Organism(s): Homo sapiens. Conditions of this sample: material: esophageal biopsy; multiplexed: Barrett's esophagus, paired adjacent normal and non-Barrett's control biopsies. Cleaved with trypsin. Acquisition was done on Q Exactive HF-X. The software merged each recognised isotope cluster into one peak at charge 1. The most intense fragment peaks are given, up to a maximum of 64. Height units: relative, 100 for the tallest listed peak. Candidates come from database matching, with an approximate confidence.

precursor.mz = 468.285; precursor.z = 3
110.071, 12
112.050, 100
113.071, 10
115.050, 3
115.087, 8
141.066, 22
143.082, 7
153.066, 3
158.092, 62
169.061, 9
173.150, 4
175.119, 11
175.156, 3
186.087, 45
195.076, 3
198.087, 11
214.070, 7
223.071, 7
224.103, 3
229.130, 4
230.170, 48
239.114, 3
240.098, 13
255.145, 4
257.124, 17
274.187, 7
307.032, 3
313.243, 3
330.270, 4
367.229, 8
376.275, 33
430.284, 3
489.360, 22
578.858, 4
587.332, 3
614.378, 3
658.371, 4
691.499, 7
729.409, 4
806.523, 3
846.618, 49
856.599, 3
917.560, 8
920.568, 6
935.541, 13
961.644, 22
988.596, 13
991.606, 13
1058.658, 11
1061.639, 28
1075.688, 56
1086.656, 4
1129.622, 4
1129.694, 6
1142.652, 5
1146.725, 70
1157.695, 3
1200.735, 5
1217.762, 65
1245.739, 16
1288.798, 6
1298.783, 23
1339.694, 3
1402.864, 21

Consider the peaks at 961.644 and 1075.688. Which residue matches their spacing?
Delta = 114.044; match: asparagine (N) (residue mass 114.043).

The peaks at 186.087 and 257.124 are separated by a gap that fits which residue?
Between the peaks lies a gap of 71.037, matching alanine (A), for which the residue mass is 71.037.

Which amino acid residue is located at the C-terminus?
Lysine, written K.

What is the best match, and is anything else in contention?
NAAANDK(tmt)LK(tmt)
Probability correct: 0.99

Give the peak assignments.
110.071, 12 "?"
112.050, 100 "?"
113.071, 10 "?"
115.050, 3 "?"
115.087, 8 "int. AA-28"
141.066, 22 "?"
143.082, 7 "int. AA"
153.066, 3 "?"
158.092, 62 "a2"
169.061, 9 "b2-17"
173.150, 4 "?"
175.119, 11 "?"
175.156, 3 "?"
186.087, 45 "b2"
195.076, 3 "?"
198.087, 11 "?"
214.070, 7 "?"
223.071, 7 "?"
224.103, 3 "?"
229.130, 4 "a3"
230.170, 48 "whole tag"
239.114, 3 "b3-18"
240.098, 13 "b3-17"
255.145, 4 "?"
257.124, 17 "b3"
274.187, 7 "?"
307.032, 3 "?"
313.243, 3 "?"
330.270, 4 "?"
367.229, 8 "?"
376.275, 33 "y1"
430.284, 3 "?"
489.360, 22 "y2"
578.858, 4 "?"
587.332, 3 "int. NDK(tmt)"
614.378, 3 "?"
658.371, 4 "int. ANDK(tmt)"
691.499, 7 "?"
729.409, 4 "?"
806.523, 3 "?"
846.618, 49 "y3"
856.599, 3 "?"
917.560, 8 "?"
920.568, 6 "?"
935.541, 13 "?"
961.644, 22 "y4"
988.596, 13 "?"
991.606, 13 "?"
1058.658, 11 "y5-17"
1061.639, 28 "?"
1075.688, 56 "y5"
1086.656, 4 "?"
1129.622, 4 "?"
1129.694, 6 "y6-17"
1142.652, 5 "?"
1146.725, 70 "y6"
1157.695, 3 "?"
1200.735, 5 "y7-17"
1217.762, 65 "y7"
1245.739, 16 "?"
1288.798, 6 "y8"
1298.783, 23 "?"
1339.694, 3 "?"
1402.864, 21 "?"

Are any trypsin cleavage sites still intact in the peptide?
Cleavage was missed after K7, for a total of 1.

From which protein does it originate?
Cytoplasmic dynein 1 heavy chain 1 (DYNC1H1, Q14204), residues 3233 to 3241.